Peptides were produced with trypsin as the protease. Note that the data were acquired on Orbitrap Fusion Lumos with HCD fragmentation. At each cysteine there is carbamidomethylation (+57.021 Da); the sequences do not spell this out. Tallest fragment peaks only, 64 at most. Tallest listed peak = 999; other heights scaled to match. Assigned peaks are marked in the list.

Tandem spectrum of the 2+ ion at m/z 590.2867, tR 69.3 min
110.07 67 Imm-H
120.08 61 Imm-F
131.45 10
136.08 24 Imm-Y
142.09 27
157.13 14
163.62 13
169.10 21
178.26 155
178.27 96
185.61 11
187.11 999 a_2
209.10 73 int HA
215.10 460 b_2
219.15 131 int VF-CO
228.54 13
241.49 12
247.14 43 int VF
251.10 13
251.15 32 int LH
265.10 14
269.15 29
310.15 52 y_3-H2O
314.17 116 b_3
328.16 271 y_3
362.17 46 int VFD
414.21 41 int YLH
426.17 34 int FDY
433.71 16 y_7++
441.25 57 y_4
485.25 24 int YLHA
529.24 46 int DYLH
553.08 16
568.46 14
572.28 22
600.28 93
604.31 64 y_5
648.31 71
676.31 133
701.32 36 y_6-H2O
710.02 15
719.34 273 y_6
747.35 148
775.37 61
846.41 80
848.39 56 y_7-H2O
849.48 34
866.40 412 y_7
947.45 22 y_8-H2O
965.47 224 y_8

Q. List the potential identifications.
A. DVVFDYLHAT
Probability correct: 99%
Alternative assignments: none

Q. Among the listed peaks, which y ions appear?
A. y3, y4, y5, y6, y7 and y8.

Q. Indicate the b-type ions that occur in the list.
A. b2 and b3.

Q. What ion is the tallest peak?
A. The signal at m/z 187.11 is annotated a_2: the first 2 residues (DV), charge 1+, minus CO.

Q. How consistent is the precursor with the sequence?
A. Against the calculated m/z of 590.2877, the error is -1.6 ppm.